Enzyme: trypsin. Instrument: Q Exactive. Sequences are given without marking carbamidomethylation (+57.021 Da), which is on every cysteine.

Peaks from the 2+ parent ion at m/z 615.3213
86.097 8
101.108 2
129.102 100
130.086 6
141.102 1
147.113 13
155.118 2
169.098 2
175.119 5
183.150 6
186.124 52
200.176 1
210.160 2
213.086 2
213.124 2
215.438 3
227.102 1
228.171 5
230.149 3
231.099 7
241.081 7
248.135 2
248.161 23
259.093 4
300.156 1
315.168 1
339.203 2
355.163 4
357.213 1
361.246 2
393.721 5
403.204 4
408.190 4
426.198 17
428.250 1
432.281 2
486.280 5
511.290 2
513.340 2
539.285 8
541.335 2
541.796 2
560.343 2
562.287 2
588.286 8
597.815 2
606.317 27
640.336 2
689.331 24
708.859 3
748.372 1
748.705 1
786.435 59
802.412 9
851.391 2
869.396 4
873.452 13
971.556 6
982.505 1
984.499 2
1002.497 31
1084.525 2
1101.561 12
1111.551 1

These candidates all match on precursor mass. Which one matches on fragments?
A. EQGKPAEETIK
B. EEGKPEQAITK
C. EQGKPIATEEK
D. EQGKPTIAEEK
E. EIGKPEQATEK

EEGKPEQAITK, option B.

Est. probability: 0.99
Peaks accounted for:
129.102	y(1)-18
786.435	y(7)
606.317	precursor-18^2+
248.161	y(2)
426.198	b(4)-18
147.113	y(1)
539.285	int PEQAI
86.097	immonium L/I
241.081	b(2)-18
231.099	a(2)
971.556	y(9)
130.086	y(1)-17
486.280	y(9)^2+
393.721	y(7)^2+
869.396	b(8)
355.163	int PEQ
259.093	b(2)
230.149	y(2)-18
101.108	immonium K
432.281	y(4)
541.796	y(10)-18^2+
560.343	y(5)
851.391	b(8)-18
361.246	y(3)
315.168	int EGK